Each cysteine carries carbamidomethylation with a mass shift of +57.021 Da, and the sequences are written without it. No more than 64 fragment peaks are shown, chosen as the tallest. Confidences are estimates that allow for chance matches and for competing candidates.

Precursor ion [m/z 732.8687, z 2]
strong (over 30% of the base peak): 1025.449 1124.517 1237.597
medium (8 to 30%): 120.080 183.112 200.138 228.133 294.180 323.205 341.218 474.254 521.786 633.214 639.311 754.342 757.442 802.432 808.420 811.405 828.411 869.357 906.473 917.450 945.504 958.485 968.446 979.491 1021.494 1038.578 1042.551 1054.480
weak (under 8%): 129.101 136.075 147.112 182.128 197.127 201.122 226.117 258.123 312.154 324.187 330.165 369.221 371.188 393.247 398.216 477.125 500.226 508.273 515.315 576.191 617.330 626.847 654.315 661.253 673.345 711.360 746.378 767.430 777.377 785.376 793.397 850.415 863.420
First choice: QVLVGVDDMDVFK
Certainty: secure
Modified residues: none; Calculated monoisotopic mass: 1463.7330 Da; Mass error: -6.9 ppm; Explained intensity: 55%; Bonds covered: 11 of 12; Precursor neutral mass: 1463.723 Da
Peak labels: immonium F (120.080), y1-H2O (129.101), y1 (147.112), a2 (200.138), b2 (228.133), y2 (294.180), b3-H2O (323.205), b3-NH3 (324.187), b3 (341.218), int VGVD (371.188), y3 (393.247), int DDMD (477.125), y4 (508.273), y5 (639.311), y6 (754.342), b8-H2O (808.420), y7 (869.357), y8 (968.446), y9 (1025.449), b10-H2O (1054.480), y10 (1124.517), y11 (1237.597)

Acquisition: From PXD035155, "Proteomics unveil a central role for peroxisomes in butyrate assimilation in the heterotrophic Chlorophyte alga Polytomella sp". Sample species: Polytomella sp. SAG 198.80. The sample: strain: SAG 198.80; material: cells; medium: HAP medium with acetate (1 gC/L); time: exponential growth phase. The enzyme used for digestion was trypsin. What were the spectra measured on? Q Exactive HF.